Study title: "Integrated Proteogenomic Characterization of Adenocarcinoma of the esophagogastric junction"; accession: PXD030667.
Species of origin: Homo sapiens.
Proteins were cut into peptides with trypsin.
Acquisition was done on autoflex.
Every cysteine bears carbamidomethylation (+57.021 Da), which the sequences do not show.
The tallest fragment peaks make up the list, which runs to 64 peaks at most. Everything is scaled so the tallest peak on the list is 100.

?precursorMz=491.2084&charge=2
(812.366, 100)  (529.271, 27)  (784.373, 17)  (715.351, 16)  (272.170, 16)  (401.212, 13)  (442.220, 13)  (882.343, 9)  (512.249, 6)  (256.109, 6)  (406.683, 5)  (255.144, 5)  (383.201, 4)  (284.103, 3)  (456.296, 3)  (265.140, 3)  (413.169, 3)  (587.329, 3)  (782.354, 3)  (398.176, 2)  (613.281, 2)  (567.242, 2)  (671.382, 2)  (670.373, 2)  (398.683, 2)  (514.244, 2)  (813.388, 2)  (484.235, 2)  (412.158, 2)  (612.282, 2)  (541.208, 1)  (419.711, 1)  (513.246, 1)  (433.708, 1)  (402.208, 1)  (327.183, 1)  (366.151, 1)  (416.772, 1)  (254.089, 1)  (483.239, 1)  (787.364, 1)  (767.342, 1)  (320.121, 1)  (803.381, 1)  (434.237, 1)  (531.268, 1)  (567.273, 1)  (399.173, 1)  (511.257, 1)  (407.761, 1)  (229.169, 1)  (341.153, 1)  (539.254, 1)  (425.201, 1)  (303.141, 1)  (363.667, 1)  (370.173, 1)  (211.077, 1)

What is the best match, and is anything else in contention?
VS[+79.9663]WQEPR
Est. probability: 99%

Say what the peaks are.
272.17 y2 +PR, 401.21 y3 +E, 529.27 y4 +Q, 265.14 y4++, 715.35 y5 +W, 882.34 y6 +S[+79.9663], 255.14 y2-NH3, 383.20 y3-H2O, 511.26 y4-H2O, 512.25 y4-NH3, 784.37 y6-H3PO4, 483.24 b4-H3PO4, 612.28 b5-H3PO4, 442.22 parent-H3PO4++

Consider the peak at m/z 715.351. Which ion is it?
At m/z 715.351: y5, corresponding to the last 5 residues (WQEPR), charge 1+.

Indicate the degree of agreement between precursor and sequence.
The theoretical m/z is 491.2131, which gives an error of -9.6 ppm.